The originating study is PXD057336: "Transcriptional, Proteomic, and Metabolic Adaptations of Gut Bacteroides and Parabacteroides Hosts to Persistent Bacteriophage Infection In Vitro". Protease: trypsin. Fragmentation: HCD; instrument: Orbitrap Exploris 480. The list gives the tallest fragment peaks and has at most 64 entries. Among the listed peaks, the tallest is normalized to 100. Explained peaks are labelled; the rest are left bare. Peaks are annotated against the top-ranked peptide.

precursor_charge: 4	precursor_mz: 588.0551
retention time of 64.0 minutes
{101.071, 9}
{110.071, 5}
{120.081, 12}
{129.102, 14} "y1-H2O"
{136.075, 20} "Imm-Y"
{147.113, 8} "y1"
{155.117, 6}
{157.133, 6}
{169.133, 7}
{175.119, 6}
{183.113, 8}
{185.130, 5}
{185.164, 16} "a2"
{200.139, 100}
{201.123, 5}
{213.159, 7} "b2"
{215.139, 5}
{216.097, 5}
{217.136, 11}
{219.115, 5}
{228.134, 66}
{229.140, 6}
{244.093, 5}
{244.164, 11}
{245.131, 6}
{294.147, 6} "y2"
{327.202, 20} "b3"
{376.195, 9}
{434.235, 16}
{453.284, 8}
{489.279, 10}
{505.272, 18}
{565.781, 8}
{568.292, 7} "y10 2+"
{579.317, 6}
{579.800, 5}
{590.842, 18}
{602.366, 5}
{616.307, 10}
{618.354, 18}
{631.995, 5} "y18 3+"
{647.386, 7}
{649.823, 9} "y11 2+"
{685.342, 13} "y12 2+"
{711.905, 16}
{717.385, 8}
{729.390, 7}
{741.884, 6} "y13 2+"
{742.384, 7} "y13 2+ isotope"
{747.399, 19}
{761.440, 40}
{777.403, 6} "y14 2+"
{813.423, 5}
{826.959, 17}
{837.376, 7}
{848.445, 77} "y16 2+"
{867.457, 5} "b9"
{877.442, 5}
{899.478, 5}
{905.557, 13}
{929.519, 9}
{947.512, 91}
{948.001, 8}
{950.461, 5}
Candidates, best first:
1. IVNEPTAAALAYGIDKANKDM[Oxidation]K (prob. 0.98)
Formula: C102H169N27O34S
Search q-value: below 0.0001
Source protein: Chaperone protein DnaK (dnaK, A0A6N2W131)
Location: 166-187
Another precursor seems to contribute: NIVTEIAGTTR/2 at m/z 587.83, with y1 (175.119), b2 (228.134), y4 (434.235), y5 (505.272), y6 (618.354), y7 (747.399), b9 (899.478), y9 (947.512)